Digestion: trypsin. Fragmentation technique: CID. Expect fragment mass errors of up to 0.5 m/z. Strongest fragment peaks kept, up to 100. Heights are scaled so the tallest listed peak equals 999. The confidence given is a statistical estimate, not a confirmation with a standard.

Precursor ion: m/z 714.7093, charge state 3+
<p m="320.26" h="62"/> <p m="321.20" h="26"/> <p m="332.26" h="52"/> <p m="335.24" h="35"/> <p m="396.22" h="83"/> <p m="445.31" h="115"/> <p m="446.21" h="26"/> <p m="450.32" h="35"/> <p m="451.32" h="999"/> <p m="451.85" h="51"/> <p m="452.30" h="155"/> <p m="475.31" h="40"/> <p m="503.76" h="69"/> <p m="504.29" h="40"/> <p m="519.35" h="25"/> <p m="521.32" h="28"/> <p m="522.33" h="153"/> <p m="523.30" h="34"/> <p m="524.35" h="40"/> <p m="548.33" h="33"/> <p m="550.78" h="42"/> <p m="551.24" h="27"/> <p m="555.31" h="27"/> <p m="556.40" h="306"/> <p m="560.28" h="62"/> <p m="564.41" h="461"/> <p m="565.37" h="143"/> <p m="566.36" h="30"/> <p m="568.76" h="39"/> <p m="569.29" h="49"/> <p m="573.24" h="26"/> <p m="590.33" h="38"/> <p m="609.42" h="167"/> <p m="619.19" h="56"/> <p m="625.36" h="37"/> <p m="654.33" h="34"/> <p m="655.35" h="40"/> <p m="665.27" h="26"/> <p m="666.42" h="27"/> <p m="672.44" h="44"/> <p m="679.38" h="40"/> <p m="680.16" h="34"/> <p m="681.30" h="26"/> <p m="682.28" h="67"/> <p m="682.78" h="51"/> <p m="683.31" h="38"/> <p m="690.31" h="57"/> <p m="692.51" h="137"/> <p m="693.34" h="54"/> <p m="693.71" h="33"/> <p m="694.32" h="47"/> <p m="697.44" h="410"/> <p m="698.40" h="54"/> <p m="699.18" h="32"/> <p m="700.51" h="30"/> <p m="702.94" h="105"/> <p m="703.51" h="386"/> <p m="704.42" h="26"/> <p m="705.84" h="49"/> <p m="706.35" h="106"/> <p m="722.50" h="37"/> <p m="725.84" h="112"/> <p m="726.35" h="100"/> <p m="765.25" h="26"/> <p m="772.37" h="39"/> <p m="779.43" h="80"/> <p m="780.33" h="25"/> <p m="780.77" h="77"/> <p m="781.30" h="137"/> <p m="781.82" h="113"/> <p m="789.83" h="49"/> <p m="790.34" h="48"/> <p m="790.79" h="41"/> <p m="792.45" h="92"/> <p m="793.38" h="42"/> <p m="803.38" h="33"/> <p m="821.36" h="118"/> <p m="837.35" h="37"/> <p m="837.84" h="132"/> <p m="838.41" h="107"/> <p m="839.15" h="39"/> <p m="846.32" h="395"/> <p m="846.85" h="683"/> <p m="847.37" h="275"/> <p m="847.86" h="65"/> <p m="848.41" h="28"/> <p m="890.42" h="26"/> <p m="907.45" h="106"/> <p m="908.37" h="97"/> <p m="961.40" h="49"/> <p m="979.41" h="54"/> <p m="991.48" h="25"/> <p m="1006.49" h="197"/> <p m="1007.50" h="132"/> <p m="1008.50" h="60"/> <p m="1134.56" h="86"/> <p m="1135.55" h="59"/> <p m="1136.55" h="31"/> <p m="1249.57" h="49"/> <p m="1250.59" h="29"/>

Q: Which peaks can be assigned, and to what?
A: 451.32: y_1 | 846.85: b_13++ | 564.41: y_2 | 1006.49: b_7 | 609.42: y_8-H2O++ | 565.37: y_2 isotope | 692.51: y_3 | 1007.50: b_7 isotope | 725.84: b_11++ | 907.45: b_6 | 792.45: b_5 | 1134.56: b_8 | 779.43: y_4 | 1135.55: b_8 isotope | 693.34: y_3 isotope | 1249.57: b_9 | 793.38: b_5 isotope | 475.31: b_2 | 590.33: b_3 | 1250.59: b_9 isotope | 780.33: y_4 isotope

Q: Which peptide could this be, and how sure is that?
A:
#1 [+304.2071]-GIDSDDVQDNSQLK[+304.2071] (0.99)

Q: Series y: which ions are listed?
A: y1, y2, y3 and y4.

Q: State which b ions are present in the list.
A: b2, b3, b5, b6, b7, b8, b9, b11 and b13.

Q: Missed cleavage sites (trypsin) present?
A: There are none.